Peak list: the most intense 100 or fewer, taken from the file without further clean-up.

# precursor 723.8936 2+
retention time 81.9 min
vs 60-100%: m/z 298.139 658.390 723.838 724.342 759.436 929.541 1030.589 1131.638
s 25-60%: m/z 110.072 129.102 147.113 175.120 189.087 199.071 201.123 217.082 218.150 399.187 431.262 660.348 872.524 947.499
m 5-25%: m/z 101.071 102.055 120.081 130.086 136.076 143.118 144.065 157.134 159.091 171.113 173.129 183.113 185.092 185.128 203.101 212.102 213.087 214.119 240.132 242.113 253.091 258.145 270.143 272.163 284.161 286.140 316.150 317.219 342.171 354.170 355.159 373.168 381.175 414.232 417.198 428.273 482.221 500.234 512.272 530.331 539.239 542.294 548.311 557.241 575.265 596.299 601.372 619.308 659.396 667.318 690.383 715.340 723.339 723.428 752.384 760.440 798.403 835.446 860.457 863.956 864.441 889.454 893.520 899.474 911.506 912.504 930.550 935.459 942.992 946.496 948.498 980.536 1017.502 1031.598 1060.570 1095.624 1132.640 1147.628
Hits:
- DTVTTGLTGAVNVAK	0.99
Monoisotopic mass: 1445.7726 Da; Precursor mass error: +0.1 ppm; Intensity explained: 54%; Cleavages seen: 13 of 14; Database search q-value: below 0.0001; Protein match: Perilipin-4 (Plin4, O88492); Species: Mus musculus; Neutral mass: 1445.773 Da; Residues the ladder does not order: D1-T2
Assigned peaks: y(1)-18 at 129.10, y(1)-17 at 130.09, internal GL-28 at 143.12, y(1) at 147.11, internal GL at 171.11, internal TT-18 at 185.09, a(2) at 189.09, b(2)-18 at 199.07, y(2)-17 at 201.12, internal TT at 203.10, internal VN at 214.12, b(2) at 217.08, y(2) at 218.15, internal TGL at 272.16, b(3)-18 at 298.14, b(3) at 316.15, y(3) at 317.22, b(4)-18 at 399.19, y(4)-17 at 414.23, b(4) at 417.20, y(4) at 431.26, b(5)-18 at 500.23, y(5) at 530.33, b(6) at 575.27, y(6) at 601.37, y(7) at 658.39, y(7) isotope at 659.40, y(8) at 759.44, y(8) isotope at 760.44, y(9) at 872.52, y(10) at 929.54, y(10) isotope at 930.55, y(11) at 1030.59, y(11) isotope at 1031.60, y(12) at 1131.64, y(12) isotope at 1132.64

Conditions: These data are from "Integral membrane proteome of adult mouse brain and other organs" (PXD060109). In terms of species, the sample is from Mus musculus. Recorded for this sample: genotype: wild type; material: skeletal muscle; extract: integral membrane fraction (carbonate-extracted); time: adult. The proteins were cleaved with trypsin.